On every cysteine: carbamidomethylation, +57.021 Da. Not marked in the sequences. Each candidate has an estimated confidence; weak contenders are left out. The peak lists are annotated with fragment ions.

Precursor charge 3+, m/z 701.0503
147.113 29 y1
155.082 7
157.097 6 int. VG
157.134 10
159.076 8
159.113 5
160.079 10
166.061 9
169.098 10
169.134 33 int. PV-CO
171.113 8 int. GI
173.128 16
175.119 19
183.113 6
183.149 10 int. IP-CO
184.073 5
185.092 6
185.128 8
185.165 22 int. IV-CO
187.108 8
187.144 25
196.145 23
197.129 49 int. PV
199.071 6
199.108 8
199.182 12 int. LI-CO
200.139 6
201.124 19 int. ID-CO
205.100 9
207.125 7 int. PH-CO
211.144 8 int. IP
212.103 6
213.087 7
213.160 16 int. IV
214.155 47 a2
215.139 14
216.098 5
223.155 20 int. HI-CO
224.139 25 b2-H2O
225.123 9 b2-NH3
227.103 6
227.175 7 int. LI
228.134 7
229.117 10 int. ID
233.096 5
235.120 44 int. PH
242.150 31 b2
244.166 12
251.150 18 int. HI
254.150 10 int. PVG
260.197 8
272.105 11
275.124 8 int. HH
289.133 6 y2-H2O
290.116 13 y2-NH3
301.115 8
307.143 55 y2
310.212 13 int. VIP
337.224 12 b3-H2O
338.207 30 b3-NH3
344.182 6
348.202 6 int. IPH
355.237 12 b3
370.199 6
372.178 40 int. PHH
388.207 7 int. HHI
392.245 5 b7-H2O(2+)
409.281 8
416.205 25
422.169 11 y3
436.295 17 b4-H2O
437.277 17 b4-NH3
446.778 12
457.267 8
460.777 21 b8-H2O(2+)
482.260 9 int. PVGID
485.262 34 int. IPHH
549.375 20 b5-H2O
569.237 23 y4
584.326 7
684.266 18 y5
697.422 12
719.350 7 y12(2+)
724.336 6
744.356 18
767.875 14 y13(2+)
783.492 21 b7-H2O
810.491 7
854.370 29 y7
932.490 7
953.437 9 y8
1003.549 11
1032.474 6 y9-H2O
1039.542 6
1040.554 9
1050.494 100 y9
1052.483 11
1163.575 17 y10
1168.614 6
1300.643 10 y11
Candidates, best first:
1. QLIVIPHHIPVGIDFDCK [99%]
PTMs: only the fixed ones
Formula: C97H153N25O25S
Precursor error: +4.8 ppm
Intensity explained: 69%
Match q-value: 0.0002
Protein: Nidogen (nid-1, Q93791)
Taxon: Caenorhabditis elegans
Observed mass: 2100.129 Da

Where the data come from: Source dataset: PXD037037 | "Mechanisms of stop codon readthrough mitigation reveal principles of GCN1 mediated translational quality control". Species listed for the study: Caenorhabditis elegans and Homo sapiens. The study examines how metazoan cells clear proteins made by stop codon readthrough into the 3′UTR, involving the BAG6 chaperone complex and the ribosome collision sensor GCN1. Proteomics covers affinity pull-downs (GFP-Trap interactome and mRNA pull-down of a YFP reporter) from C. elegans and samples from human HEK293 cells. Proteins were cut into peptides with trypsin. Note that the data were acquired on Q Exactive HF with HCD fragmentation.